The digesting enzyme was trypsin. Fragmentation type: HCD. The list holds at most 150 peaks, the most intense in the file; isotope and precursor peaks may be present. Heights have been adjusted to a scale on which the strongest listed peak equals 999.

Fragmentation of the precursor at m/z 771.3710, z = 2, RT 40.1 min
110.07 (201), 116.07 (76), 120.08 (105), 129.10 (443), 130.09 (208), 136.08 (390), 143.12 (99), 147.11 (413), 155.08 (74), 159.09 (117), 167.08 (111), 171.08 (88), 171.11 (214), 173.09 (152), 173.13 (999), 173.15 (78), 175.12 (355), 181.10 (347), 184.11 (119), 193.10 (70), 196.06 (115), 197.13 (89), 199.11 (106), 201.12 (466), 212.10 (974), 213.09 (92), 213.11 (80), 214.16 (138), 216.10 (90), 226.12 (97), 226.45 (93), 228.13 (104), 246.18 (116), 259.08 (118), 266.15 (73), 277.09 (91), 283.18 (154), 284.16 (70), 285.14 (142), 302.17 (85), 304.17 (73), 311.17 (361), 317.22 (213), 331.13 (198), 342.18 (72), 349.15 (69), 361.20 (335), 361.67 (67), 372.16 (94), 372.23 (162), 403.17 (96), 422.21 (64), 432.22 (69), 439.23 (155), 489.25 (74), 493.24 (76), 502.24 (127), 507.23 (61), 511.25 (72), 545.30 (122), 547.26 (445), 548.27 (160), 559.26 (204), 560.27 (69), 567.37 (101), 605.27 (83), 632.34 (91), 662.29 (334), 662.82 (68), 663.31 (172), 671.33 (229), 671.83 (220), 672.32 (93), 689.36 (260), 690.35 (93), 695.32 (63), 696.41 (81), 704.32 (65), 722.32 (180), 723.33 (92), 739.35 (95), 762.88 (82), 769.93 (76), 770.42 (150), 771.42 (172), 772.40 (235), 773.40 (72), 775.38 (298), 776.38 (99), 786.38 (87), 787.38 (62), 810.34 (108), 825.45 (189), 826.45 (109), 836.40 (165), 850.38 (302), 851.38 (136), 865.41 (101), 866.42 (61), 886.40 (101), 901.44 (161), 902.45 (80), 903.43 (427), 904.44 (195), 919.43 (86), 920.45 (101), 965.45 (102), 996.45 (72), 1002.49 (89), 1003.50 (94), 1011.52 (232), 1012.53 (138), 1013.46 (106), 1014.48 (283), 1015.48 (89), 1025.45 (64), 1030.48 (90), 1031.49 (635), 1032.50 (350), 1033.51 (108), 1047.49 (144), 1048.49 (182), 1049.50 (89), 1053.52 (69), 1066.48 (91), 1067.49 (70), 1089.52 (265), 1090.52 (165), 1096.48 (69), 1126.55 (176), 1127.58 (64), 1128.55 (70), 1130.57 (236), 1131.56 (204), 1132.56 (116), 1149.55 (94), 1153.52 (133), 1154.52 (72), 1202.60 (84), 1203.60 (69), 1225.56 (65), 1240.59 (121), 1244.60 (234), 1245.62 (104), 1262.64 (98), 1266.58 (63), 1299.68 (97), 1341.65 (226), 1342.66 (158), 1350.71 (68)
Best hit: EAPNVQQIDGEWR - 0.99
PTMs: none
Chemical formula: C66H100N20O23
Theoretical neutral mass: 1540.7270 Da
Matched intensity: 29%
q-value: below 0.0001
Observed mass: 1540.727 Da
Order taken from the database: E1-A2, G10-E11
Peak assignments: 159.09 [imm. W], 173.09 [a2], 175.12 [y1], 311.17 [int PNV], 342.18 [int NVQ], 361.20 [y2], 439.23 [int PNVQ], 493.24 [b5-H2O], 511.25 [b5], 547.26 [y4], 548.27 [y4 iso1], 662.29 [y5], 662.82 [y11-NH3++], 671.33 [y11++], 671.83 [y11++ iso1], 775.38 [y6], 776.38 [y6 iso1], 886.40 [y7-NH3], 903.43 [y7], 904.44 [y7 iso1], 1014.48 [y8-NH3], 1015.48 [y8-NH3 iso1], 1031.49 [y8], 1032.50 [y8 iso1], 1130.57 [y9], 1131.56 [y9 iso1], 1132.56 [y9 iso2], 1244.60 [y10], 1341.65 [y11], 1342.66 [y11 iso1]
Another precursor seems to contribute: SLTNDWEEHLAVK, 2+, precursor 771.38. Ions: 147.11 [y1], 201.12 [b2], 246.18 [y2], 302.17 [b3], 317.22 [y3], 696.41 [y6], 1011.52 [y8], 1126.55 [y9], 1225.56 [b10], 1240.59 [y10]